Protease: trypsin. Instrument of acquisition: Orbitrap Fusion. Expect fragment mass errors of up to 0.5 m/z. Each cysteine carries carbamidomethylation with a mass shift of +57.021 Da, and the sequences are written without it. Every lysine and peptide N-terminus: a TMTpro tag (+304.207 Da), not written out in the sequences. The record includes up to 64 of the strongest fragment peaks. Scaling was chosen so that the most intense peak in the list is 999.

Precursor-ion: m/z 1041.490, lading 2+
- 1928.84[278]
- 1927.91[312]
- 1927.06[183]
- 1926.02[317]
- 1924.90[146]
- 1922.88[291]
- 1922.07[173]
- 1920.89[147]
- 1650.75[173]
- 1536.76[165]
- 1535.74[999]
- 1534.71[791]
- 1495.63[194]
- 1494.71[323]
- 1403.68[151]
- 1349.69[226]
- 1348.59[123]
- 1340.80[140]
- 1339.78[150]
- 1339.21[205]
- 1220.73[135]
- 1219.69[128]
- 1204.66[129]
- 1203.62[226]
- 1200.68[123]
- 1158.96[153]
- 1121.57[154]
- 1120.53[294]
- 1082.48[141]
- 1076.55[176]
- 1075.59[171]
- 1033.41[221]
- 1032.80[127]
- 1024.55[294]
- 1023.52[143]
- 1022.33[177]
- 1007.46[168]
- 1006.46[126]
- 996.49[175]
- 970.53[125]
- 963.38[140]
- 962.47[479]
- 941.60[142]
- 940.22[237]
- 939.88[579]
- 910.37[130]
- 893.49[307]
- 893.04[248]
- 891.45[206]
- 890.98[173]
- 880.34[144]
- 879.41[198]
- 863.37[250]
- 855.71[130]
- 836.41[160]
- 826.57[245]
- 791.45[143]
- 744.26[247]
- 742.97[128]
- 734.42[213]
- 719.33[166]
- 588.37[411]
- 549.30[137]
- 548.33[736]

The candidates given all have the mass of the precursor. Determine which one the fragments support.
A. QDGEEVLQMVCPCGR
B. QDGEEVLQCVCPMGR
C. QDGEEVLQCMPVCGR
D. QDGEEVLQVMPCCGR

Option C, QDGEEVLQCMPVCGR.

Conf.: 99%
Fragment annotation:
548.33	b2
549.30	b2 13C
588.37	y5
719.33	y6
734.42	b4
863.37	b5
879.41	y7
962.47	b6
963.38	b6 13C
1007.46	y8
1032.80	parent-18(2+)
1075.59	b7
1120.53	y9
1121.57	y9 13C
1203.62	b8
1204.66	b8 13C
1219.69	y10
1348.59	y11
1494.71	b10
1495.63	b10 13C
1534.71	y13